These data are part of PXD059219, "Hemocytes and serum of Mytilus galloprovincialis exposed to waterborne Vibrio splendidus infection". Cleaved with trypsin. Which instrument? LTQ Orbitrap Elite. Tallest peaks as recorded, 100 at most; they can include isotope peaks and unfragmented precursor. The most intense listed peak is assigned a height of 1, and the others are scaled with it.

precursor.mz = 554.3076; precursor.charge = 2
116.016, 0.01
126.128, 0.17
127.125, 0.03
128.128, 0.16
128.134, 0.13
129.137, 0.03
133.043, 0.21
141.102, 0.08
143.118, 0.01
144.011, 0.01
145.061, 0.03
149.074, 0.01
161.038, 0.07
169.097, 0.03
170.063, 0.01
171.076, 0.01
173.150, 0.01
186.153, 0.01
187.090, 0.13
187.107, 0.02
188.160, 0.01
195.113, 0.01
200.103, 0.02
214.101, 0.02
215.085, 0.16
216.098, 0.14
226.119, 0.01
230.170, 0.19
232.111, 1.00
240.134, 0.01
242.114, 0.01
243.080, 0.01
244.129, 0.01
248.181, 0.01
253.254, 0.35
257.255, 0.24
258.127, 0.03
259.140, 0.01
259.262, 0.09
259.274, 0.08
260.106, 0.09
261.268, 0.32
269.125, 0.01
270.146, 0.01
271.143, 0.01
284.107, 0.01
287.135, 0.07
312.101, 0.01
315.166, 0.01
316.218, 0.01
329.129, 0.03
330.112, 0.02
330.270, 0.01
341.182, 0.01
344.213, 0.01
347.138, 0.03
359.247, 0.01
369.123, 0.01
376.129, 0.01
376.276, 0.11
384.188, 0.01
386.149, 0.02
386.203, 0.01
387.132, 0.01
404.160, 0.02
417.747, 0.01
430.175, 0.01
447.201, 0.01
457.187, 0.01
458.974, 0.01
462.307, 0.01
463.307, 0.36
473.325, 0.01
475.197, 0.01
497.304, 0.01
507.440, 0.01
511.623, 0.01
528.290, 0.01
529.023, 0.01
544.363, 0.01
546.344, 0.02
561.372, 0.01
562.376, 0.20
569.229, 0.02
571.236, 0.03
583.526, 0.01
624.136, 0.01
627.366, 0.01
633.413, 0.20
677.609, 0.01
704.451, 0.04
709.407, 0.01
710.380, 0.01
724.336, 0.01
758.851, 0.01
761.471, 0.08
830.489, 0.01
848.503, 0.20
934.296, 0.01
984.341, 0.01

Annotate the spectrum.
376.276 -> y_1+, 463.307 -> y_2+, 562.376 -> y_3+, 633.413 -> y_4+, 704.451 -> y_5+, 761.471 -> y_6+, 848.503 -> y_7+, 260.106 -> b_2+, 347.138 -> b_3+, 404.160 -> b_4+, 475.197 -> b_5+, 359.247 -> y_1-NH3+, 544.363 -> y_3-H2O+, 344.213 -> y_5-NH3++, 830.489 -> y_7-H2O+, 329.129 -> b_3-H2O+, 386.149 -> b_4-H2O+, 457.187 -> b_5-H2O+, 133.043 -> a_1+, 232.111 -> a_2+, 447.201 -> a_5+, 145.061 -> internal SG, 169.097 -> internal VS-H2O, 187.107 -> internal VS, 200.103 -> internal GAA, 216.098 -> internal SGA, 226.119 -> internal VSG-H2O, 244.129 -> internal VSG, 287.135 -> internal SGAA, 315.166 -> internal VSGA, 230.170 -> whole tag, 126.128 -> tag reporter, 127.125 -> tag reporter, 128.128 -> tag reporter, 128.134 -> tag reporter, 129.137 -> tag reporter

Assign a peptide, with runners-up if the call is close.
1. C(cam)VSGAAVSK(tmt) | 99%

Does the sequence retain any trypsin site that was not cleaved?
No.

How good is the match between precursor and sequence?
m/z (calc) = 554.3051; error = +4.5 ppm.

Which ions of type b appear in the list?
b2, b3, b4 and b5.

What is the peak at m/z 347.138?
Identity of m/z 347.138: b_3+ - the first 3 residues (CVS), charge 1+.